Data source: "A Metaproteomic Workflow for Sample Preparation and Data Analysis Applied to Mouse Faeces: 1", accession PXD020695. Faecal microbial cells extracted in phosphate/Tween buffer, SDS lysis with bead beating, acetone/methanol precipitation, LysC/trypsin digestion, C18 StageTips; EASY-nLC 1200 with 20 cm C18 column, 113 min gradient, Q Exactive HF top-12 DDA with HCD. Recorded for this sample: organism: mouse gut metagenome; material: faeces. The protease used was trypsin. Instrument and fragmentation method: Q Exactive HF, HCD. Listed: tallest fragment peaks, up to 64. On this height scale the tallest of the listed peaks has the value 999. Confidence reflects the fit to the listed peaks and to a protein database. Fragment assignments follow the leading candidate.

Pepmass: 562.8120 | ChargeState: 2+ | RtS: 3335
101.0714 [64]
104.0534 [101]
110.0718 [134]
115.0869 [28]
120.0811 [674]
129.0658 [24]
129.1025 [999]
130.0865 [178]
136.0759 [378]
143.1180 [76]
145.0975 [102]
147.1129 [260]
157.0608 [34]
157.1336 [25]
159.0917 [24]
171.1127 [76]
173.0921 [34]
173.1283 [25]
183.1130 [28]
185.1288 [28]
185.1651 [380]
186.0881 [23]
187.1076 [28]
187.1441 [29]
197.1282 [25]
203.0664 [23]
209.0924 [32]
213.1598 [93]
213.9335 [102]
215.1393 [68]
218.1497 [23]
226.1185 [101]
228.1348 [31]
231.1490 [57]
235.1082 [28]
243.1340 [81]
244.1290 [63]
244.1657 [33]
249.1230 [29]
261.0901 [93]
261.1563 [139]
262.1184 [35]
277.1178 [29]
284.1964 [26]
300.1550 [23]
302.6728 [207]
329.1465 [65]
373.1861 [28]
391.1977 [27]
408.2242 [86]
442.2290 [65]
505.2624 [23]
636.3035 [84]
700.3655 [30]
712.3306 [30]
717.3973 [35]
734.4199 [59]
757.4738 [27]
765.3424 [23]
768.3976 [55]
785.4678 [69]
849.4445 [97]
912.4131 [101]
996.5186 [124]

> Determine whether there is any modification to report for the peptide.
No reportable modification.

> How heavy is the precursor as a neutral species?
Computed: 1123.609 Da. Method: (m/z − 1.00728) × 2.

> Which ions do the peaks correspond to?
m/z 129.1025: y1-H2O
m/z 120.0811: F immonium
m/z 147.1129: y1
m/z 130.0865: y1-NH3
m/z 261.1563: y2
m/z 996.5186: y8
m/z 849.4445: y7
m/z 408.2242: y3
m/z 442.2290: internal DVNL
m/z 329.1465: internal DVN
m/z 244.1290: y2-NH3
m/z 734.4199: y6
m/z 717.3973: b6
m/z 700.3655: b6-NH3
m/z 373.1861: b3-H2O
m/z 391.1977: b3

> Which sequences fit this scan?
KFDVNLFNK, 0.99

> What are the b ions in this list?
b3 and b6.

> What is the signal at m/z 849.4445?
m/z 849.4445 is assigned as y7, that is, the last 7 residues (DVNLFNK), charge 1+.

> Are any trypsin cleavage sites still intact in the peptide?
1, namely after K1.

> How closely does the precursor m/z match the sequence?
theoretical_mz=562.8086; error=+6.1 ppm.